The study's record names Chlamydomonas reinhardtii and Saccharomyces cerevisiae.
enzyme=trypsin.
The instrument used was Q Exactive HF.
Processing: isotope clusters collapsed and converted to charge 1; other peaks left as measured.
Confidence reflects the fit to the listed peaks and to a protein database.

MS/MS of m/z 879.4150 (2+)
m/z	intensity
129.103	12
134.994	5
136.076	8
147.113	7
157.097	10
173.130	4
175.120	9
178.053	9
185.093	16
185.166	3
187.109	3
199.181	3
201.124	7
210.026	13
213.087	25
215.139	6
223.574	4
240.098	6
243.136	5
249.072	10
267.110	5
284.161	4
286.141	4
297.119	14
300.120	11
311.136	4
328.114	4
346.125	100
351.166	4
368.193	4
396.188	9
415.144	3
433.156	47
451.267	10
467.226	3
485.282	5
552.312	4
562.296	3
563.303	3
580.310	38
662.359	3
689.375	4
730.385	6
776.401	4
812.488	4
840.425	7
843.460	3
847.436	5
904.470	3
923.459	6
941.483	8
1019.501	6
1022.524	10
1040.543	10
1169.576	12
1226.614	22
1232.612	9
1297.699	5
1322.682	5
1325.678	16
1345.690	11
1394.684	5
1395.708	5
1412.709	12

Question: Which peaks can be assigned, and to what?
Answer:
346.13: y3
433.16: y4
580.31: b5
213.09: int(PD)
1226.61: b11
1325.68: b12
185.09: int(SP)
1169.58: b10
1412.71: b13
129.10: int(GV-CO)
300.12: int(SPD)
451.27: b4
1040.54: b9
157.10: int(GV)
249.07: y2
1022.52: b9-H2O
136.08: immonium Y
941.48: b8
840.43: b7
201.12: b2
923.46: b8-H2O
267.11: int(HE)
173.13: a2
552.31: a5
328.11: y3-H2O
284.16: int(VSP)
286.14: int(VEG)
467.23: int(SLHE)
415.14: y4-H2O
562.30: b5-H2O
187.11: int(VS)

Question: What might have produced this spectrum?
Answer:
* LSLHEPYTVEGVSPDD (confidence 0.99)

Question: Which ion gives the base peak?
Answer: The peak at m/z 346.125 is the ion y3, which here means the last 3 residues (PDD), charge 1+.

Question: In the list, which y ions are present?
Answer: y2, y3 and y4.

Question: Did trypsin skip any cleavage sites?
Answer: Count: 0.